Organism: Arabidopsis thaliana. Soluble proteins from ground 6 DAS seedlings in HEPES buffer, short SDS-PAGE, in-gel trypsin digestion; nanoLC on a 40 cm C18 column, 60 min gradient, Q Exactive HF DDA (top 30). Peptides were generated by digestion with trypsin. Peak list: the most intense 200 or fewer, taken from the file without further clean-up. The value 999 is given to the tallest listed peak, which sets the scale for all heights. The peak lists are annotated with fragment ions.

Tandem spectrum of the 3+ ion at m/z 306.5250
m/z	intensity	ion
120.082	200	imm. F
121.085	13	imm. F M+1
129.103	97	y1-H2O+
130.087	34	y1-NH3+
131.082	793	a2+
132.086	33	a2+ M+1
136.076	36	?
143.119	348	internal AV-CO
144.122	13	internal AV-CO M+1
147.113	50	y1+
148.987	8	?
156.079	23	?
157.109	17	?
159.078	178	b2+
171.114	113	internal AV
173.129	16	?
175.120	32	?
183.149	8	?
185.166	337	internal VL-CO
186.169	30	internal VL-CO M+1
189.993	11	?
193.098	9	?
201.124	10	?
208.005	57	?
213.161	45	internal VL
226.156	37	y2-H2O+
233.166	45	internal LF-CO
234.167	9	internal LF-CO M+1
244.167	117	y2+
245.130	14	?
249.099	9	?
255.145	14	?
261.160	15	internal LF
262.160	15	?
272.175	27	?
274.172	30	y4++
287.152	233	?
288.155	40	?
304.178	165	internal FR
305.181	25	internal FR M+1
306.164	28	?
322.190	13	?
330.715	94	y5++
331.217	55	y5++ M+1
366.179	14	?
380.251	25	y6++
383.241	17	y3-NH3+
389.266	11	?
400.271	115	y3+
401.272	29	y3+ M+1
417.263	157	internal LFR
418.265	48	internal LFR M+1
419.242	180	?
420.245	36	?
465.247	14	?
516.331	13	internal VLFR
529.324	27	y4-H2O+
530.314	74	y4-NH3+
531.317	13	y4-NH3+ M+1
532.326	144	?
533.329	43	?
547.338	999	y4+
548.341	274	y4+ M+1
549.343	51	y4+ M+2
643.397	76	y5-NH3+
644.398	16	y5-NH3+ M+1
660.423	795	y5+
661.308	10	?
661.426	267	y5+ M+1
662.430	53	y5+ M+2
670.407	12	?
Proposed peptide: SAVLFRPK
Probability: 0.99
Explained intensity: 85%
Bond coverage: 6 of 7